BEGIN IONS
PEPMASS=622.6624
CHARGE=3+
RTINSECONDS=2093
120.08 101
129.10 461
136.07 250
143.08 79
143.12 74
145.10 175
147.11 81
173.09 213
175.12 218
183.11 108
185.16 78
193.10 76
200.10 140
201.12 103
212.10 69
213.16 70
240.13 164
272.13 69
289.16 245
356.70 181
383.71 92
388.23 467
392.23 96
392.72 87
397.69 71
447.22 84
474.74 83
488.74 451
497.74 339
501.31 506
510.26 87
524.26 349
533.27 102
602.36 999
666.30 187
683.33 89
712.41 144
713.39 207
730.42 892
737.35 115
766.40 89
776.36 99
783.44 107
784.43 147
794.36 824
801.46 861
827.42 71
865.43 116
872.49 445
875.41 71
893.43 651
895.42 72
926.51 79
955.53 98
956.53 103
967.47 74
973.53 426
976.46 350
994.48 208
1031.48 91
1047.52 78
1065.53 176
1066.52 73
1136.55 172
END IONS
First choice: KASYTDAGVTAAQTLVNR, 99%
PTMs: none
Chemical formula: C79H132N24O28
Calculated monoisotopic mass: 1864.9643 Da
Error: +0.6 ppm
Bonds covered: 12 of 17
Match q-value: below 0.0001
Protein: Xpo1 domain-containing protein (tsr-1, A0A3P6NNQ0)
Protein positions: 721-738
Protein's organism: Caenorhabditis elegans
Measured neutral mass: 1864.965 Da
Order taken from the database: K1-D6
Fragment assignments: 175.12 -> y1, 289.16 -> y2, 388.23 -> y3, 501.31 -> y4, 602.36 -> y5, 730.42 -> y6, 801.46 -> y7, 872.49 -> y8, 973.53 -> y9, 666.30 -> b6, 737.35 -> b7, 794.36 -> b8, 397.69 -> b8^2, 893.43 -> b9, 447.22 -> b9^2, 994.48 -> b10, 497.74 -> b10^2, 533.27 -> b11^2, 1136.55 -> b12, 683.33 -> b14^2, 272.13 -> y2-NH3, 712.41 -> y6-H2O, 713.39 -> y6-NH3, 356.70 -> y6-H2O^2, 783.44 -> y7-H2O, 784.43 -> y7-NH3, 392.23 -> y7-H2O^2, 392.72 -> y7-NH3^2, 955.53 -> y9-H2O, 183.11 -> b2-NH3, 776.36 -> b8-H2O, 875.41 -> b9-H2O, 976.46 -> b10-H2O, 488.74 -> b10-H2O^2, 1047.52 -> b11-H2O, 524.26 -> b11-H2O^2, 865.43 -> a9, 143.08 -> int(AA), 145.10 -> int(TA-CO), 173.09 -> int(TA), 185.16 -> int(LV-CO), 200.10 -> int(AQ), 201.12 -> int(VT), 213.16 -> int(LV), 136.07 -> imm(Y), 956.53 -> y9-H2O iso1

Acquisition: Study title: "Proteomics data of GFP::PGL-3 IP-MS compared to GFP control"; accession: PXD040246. Sample organism: Caenorhabditis elegans. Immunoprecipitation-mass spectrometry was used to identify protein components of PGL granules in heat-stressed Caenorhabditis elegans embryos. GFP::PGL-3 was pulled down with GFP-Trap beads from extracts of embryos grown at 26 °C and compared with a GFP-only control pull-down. Sample conditions: material: embryos; treatment: heat stress (26 °C); extract: GFP-Trap immunoprecipitation. The digest was prepared with trypsin. Acquisition: HCD on Orbitrap Exploris 480.